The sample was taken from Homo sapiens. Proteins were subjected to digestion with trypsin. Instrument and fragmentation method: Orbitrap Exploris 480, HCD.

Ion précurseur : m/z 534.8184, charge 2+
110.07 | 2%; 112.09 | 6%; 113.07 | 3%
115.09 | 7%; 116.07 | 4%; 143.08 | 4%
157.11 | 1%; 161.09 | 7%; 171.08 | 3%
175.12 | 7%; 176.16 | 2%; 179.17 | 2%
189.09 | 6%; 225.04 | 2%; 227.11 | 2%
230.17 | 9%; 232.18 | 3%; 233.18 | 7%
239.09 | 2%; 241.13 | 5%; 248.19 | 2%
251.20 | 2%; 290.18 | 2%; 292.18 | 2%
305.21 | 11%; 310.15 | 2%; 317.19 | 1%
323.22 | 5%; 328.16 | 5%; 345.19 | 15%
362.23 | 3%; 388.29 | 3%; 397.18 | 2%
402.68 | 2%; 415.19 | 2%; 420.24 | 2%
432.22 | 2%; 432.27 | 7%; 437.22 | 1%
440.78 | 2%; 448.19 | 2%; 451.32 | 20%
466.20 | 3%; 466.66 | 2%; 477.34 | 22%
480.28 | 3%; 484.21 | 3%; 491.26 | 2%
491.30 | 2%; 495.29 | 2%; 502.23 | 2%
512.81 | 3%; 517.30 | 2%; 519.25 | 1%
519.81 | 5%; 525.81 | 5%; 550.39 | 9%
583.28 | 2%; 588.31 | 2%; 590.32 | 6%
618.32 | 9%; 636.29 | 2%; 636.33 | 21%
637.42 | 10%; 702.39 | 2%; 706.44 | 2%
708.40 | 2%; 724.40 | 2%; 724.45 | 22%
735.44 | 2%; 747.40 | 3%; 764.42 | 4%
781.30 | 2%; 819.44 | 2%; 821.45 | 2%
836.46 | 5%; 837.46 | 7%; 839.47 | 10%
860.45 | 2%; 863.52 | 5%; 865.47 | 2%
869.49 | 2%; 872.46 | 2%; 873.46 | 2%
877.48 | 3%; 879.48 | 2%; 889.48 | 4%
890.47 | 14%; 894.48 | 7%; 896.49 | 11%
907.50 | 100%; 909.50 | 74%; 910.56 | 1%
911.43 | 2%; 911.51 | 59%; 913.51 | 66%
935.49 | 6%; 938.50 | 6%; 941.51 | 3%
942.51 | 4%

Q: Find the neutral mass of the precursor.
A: It comes to 1067.622 Da, via (m/z − 1.00728) × 2.

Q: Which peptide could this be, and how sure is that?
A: STRSSVK(tmtpro)
Confidence: confident

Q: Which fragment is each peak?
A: 451.32 y(1); 550.39 y(2); 637.42 y(3); 724.45 y(4); 440.78 y(5)²⁺; 491.30 y(6)²⁺; 189.09 b(2); 345.19 b(3); 432.22 b(4); 519.25 b(5); 618.32 b(6); 706.44 y(4)-H2O; 863.52 y(5)-NH3; 432.27 y(5)-NH3²⁺; 171.08 b(2)-H2O; 328.16 b(3)-NH3; 415.19 b(4)-NH3; 502.23 b(5)-NH3; 161.09 a(2); 317.19 a(3); 491.26 a(5); 590.32 a(6); 525.81 p-H2O²⁺; 112.09 immonium R-NH3; 305.21 tag ion